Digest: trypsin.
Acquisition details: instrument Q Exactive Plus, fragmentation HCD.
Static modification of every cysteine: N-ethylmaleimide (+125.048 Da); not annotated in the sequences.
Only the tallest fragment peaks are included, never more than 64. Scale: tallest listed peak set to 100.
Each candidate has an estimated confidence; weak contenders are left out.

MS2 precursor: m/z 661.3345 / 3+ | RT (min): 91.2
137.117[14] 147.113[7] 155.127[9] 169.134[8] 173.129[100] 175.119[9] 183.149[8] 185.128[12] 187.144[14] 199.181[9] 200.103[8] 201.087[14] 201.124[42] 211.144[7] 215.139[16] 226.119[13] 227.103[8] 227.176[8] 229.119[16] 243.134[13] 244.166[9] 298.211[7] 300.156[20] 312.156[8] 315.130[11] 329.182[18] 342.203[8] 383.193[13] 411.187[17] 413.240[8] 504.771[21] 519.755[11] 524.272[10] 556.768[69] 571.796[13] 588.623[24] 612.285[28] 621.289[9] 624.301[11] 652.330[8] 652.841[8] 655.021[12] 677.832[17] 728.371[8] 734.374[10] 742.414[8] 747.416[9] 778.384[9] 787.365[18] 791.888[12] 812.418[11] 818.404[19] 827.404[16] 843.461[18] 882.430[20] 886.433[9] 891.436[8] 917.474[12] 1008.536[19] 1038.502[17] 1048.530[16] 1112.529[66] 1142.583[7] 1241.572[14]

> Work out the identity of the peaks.
155.127 y1 +K[Label:13C(6)15N(2)]; 624.301 y5; 787.365 y6 +Y; 886.433 y7 +V; 1112.529 y9 +PE; 556.768 y9^2+; 1241.572 y10 +E; 621.289 y10^2+; 677.832 y11^2+ +L; 734.374 y12^2+ +L; 791.888 y13^2+ +D; 827.404 y14^2+ +A; 891.436 y15^2+ +Q; 201.124 b2 +SL; 329.182 b3 +Q; 137.117 y1-H2O; 1048.530 y9-CH4SO; 612.285 y10-H2O^2+; 818.404 y14-H2O^2+; 882.430 y15-H2O^2+; 312.156 b3-NH3; 383.193 b4-NH3; 173.129 a2; 199.181 int(LL-CO); 200.103 int(QA); 215.139 int(LE-CO); 227.103 int(EP); 227.176 int(LL); 229.119 int(DL); 243.134 int(LE); 300.156 int(ADL); 315.130 int(QAD); 342.203 int(DLL); 413.240 int(ADLL)

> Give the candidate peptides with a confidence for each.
{"SLQADLLEPEVYHM[Oxidation]NAK[Label:13C(6)15N(2)]": 0.99}

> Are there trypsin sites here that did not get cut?
No missed cleavages.

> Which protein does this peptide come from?
SD01848p (CPT2, Q8MQY1), residues 190 to 206.

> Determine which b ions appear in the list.
b2 and b3.

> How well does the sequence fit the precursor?
Taking 661.3308 as the calculated m/z, the error equals +5.6 ppm.